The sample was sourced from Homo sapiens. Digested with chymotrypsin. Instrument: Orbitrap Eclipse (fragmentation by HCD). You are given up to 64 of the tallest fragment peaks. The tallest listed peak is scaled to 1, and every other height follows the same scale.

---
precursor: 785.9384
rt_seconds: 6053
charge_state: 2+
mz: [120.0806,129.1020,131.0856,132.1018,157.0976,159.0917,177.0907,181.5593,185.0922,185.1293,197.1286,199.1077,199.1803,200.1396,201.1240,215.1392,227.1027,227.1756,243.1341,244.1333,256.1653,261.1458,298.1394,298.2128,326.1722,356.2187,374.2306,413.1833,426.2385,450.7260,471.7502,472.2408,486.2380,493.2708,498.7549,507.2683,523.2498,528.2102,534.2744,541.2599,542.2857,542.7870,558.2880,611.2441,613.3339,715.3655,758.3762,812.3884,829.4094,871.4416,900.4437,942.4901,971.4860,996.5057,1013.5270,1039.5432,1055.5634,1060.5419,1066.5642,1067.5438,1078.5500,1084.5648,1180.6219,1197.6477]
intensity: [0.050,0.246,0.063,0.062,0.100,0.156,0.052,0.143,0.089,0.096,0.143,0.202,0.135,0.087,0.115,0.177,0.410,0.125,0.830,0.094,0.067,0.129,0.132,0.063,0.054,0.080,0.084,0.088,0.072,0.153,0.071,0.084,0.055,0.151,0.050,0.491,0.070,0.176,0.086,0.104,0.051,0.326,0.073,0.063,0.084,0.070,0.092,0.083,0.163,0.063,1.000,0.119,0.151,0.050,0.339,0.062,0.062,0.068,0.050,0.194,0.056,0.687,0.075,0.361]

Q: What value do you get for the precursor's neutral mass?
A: Taking the proton mass 1.00728 off the m/z and then multiplying by 2 gives 1569.862 Da.

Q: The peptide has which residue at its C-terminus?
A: L/I, that is, leucine or isoleucine.

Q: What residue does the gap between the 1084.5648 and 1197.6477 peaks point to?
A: A gap of 113.0829 fits leucine or isoleucine (L/I), residue mass 113.0841.

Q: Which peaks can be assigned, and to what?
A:
y1 +L	132.1018
y2 +E	261.1458
y3 +L	374.2306
b3 +AAI	256.1653
b5 +SE	472.2408
b7 +KD	715.3655
b9 +AN	900.4437
b9^2+	450.7260
b10 +I	1013.5270
b10^2+	507.2683
b11 +A	1084.5648
b11^2+	542.7870
b12 +L	1197.6477
y2-H2O	243.1341
y3-H2O	356.2187
b10-NH3	996.5057
b10-NH3^2+	498.7549
b11-H2O	1066.5642
b11-NH3	1067.5438
b11-NH3^2+	534.2744
b12-NH3	1180.6219
int AI	185.1293
int LL-CO	199.1803
int IS	201.1240
int LL	227.1756
int IAL	298.2128

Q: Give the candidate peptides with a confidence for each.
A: AAISEKDANIALLEL (firm, 98%)

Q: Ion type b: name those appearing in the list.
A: b3, b5, b7, b9, b10, b11 and b12.

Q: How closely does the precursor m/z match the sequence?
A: From the calculated m/z, 785.9380, an error of +0.5 ppm follows.

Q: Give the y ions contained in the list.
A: y1, y2 and y3.